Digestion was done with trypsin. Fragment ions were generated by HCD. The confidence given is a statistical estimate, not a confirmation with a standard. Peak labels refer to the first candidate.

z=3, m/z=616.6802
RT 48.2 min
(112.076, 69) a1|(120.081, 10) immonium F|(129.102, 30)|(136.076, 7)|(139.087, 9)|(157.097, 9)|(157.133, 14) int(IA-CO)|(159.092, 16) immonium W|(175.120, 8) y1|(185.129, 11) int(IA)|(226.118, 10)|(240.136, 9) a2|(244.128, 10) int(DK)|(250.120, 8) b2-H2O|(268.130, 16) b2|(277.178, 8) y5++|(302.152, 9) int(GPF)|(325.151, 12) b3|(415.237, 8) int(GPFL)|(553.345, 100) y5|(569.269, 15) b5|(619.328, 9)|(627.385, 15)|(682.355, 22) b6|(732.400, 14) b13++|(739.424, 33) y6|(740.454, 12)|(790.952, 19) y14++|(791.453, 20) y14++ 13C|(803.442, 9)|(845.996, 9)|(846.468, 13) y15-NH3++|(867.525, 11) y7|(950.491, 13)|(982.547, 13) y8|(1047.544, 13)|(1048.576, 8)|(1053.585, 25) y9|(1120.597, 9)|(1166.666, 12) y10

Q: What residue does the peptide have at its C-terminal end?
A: Arginine (R).

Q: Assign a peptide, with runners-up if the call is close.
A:
1) [Acetyl]-PQGPFLIADKWPALPR | high